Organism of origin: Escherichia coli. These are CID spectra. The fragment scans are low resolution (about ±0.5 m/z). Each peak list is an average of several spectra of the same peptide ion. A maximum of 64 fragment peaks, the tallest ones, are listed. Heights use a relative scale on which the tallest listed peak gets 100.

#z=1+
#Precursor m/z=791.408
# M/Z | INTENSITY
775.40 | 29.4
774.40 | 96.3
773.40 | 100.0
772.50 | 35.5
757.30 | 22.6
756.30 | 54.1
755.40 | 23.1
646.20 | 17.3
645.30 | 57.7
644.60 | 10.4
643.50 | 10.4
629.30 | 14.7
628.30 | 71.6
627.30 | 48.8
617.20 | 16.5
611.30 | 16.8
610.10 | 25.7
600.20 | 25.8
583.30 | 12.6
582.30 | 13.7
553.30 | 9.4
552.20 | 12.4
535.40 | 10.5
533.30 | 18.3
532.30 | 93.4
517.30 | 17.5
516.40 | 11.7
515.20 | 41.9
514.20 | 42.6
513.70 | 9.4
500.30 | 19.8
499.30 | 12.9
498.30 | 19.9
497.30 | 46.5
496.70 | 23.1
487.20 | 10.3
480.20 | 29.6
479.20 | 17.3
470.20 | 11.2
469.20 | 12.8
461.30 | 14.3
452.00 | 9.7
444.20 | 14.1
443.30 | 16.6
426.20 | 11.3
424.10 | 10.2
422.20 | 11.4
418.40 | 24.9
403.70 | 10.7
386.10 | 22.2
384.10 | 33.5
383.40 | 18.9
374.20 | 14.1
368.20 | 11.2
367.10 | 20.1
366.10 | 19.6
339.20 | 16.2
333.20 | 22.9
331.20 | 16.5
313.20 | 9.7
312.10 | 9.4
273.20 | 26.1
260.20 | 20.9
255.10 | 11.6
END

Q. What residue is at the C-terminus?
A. The residue is lysine (K).

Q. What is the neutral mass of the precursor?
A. 790.401 Da. Working: subtract the proton mass 1.00728 from the m/z, then multiply by 1.

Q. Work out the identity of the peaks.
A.
773.40 prec-H2O
532.30 y5 or b5
628.30 b6-NH3
645.30 b6
627.30 b6-H2O
514.20 b5-H2O
418.40 y4
260.20 y2 or b2
646.20 b6 13C
443.30 b4-H2O
629.30 b6-NH3 13C
461.30 b4
374.20 b3

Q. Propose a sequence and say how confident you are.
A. MQNSALK
Estimated confidence: very high, 99%

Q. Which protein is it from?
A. 2-oxoglutarate dehydrogenase E1 component (sucA, P0AFG3), residues 1 to 7.

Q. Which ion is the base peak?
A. The ion at m/z 773.40 is prec-H2O, corresponding to the whole peptide after loss of water.